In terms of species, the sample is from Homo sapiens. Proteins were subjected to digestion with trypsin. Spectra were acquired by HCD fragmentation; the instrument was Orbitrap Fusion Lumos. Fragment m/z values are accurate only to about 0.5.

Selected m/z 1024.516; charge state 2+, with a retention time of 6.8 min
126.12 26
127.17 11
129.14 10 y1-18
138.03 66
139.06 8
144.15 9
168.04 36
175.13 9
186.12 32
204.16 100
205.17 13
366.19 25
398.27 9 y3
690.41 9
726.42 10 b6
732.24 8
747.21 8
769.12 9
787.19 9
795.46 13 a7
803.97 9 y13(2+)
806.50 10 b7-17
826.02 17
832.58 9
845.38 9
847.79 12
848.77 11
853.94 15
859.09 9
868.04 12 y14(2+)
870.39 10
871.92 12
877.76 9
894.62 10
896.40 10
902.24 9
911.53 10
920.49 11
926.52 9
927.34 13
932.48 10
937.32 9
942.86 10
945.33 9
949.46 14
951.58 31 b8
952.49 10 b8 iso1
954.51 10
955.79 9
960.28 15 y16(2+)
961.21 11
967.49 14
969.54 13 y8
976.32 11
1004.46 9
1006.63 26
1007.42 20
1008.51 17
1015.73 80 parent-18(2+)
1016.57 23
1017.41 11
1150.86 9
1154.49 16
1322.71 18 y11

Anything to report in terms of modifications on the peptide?
None.

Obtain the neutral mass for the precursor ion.
Multiplying (m/z − 1.00728) by 2 gives a neutral mass of 2047.017 Da.

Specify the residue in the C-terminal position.
It is lysine (K).

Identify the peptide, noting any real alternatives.
1) EALKFHPQKEAENQHNK: 98%

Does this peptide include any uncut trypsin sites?
2 skipped, after K4 and K9.

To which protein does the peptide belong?
Beta-1,4-glucuronyltransferase 1 (B4GAT1, O43505), residues 378 to 394.

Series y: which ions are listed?
y3, y8, y11, y13, y14 and y16.

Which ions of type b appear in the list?
b6 and b8.